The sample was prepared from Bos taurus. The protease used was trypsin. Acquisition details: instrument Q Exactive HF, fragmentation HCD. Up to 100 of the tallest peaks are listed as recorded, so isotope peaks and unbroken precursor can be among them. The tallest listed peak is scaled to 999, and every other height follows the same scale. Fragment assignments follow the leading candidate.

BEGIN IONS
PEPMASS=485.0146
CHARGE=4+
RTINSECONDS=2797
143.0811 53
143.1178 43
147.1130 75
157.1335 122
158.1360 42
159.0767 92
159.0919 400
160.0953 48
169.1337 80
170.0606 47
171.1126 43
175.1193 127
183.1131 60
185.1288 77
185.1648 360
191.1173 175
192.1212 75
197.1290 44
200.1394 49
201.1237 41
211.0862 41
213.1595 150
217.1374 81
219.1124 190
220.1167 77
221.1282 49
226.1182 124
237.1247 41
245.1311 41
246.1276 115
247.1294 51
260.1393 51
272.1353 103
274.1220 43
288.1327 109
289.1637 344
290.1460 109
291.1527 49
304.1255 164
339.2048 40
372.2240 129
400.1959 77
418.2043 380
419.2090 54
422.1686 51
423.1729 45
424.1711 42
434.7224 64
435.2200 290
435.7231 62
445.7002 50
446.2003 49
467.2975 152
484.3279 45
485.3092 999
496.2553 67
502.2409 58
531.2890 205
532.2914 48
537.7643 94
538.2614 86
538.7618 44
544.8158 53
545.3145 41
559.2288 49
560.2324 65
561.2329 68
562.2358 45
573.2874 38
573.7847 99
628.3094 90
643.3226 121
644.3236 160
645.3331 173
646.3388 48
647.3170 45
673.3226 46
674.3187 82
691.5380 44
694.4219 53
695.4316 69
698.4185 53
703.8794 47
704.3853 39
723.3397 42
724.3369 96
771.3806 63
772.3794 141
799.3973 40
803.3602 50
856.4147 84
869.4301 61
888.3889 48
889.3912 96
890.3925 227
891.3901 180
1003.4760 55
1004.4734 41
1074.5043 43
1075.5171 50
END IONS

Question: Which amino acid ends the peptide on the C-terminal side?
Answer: Arginine, R.

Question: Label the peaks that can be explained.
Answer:
| m/z | ion |
|---|---|
| 175.1193 | y1+ |
| 289.1637 | y2+ |
| 418.2043 | y3+ |
| 531.2890 | y4+ |
| 645.3331 | y5+ |
| 213.1595 | b2+ |
| 703.8794 | b12++ |
| 272.1353 | y2-NH3+ |
| 400.1959 | y3-H2O+ |
| 628.3094 | y5-NH3+ |
| 544.8158 | b10-H2O++ |
| 185.1648 | a2+ |
| 159.0919 | imm W |
| 160.0953 | imm W 13C |
| 419.2090 | y3+ 13C |
| 532.2914 | y4+ 13C |
| 545.3145 | b10-H2O++ 13C |
| 646.3388 | y5+ 13C |
| 704.3853 | b12++ 13C |

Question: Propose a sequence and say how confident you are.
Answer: LVLIRHGESTWNLENR, 99%

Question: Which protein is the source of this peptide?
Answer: Phosphoglycerate mutase 1 (PGAM1, Q3SZ62), residues 6 to 21; the same sequence is also encoded elsewhere (other genes: 1).

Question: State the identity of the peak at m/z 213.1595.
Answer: m/z 213.1595: b2+, the first 2 residues (LV), charge 1+.

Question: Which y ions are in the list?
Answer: y1, y2, y3, y4 and y5.